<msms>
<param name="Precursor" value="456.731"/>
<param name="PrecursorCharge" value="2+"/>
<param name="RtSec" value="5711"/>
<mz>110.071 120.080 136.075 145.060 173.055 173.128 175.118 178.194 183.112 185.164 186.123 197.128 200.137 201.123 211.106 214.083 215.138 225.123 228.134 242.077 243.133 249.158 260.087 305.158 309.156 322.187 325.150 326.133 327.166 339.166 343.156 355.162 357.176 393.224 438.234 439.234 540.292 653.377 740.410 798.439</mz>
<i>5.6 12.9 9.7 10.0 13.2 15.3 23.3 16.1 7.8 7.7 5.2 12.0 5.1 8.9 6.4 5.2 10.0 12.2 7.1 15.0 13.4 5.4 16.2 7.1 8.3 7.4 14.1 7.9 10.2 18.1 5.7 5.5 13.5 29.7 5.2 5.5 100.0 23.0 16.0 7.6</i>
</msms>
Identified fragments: 120.08 [imm(F)], 145.06 [b2], 175.12 [y1], 242.08 [b3-H2O], 260.09 [b3], 355.16 [b4-H2O], 393.22 [y3], 540.29 [y4], 653.38 [y5]
Interpretation: GSDLFFAR, probability 98%
Modifications: none | Formula: C42H61N11O12 | Intensity explained: 45% | Bonds covered: 5 of 7 | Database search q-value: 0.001 | Protein match: DNA polymerase epsilon catalytic subunit A (POLE, Q07864) | Organism: Homo sapiens | Precursor neutral mass: 911.447 Da | Residues whose order the peaks leave open: G1-S2, F6-A7

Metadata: Sample from Homo sapiens. Sample conditions: material: retinal pigment epithelium, organelle-enriched fraction; clinical group: early AMD (Minnesota Grading System stage 2). For digestion, trypsin was used. Measured on Orbitrap Fusion Lumos.